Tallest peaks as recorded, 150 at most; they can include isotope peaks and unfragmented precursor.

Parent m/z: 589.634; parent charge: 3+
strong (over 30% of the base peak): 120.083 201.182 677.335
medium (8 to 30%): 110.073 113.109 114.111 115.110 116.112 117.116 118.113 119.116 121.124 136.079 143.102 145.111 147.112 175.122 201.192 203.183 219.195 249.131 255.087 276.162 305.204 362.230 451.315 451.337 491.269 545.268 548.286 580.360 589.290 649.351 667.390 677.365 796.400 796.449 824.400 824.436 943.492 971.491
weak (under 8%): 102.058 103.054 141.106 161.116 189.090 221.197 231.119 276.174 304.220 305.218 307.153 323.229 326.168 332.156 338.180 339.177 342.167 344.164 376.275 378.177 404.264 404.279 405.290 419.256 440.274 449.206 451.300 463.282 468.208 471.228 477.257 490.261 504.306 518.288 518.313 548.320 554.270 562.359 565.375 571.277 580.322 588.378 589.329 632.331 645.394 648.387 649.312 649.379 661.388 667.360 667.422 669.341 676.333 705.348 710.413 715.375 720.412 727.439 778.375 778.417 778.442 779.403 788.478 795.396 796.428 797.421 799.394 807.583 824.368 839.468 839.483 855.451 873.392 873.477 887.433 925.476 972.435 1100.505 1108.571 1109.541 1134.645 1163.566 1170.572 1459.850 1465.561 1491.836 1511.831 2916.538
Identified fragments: 113.109: reporter ion; 114.111: reporter ion; 115.110: reporter ion; 116.112: reporter ion; 117.116: reporter ion; 118.113: reporter ion; 119.116: reporter ion; 362.230: b1; 451.315: y1; 463.282: a2; 491.269: b2; 548.286: b3; 580.360: y2; 649.379: y3-H2O; 667.390: y3; 677.335: b4; 778.417: y4-H2O; 779.403: y4-NH3; 796.428: y4; 824.400: b5; 925.476: y5-H2O; 943.492: y5; 1100.505: b7
Interpretation: (itraq8)-GEGEFFESEK(itraq8)
Assignment confidence: 99%
Mods: an iTRAQ 8-plex tag on the N-terminus and an iTRAQ 8-plex tag on K10; Formula: C65[13C]14H119N17[15N]2O26; Calculated mass: 1765.8984 Da; Backbone bonds with an ion: 9 of 9; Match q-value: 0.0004; Precursor neutral mass: 1765.880 Da; Order not fixed by the main ion series: none

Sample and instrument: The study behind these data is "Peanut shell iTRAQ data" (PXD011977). Source organism: Arachis hypogaea. Experimental condition: run type: fraction series; material: shell; extract: high-pH reversed-phase peptide fraction; itraq channels: mixed treatment conditions. Digested with trypsin. Mass spectrometer used: TripleTOF 5600.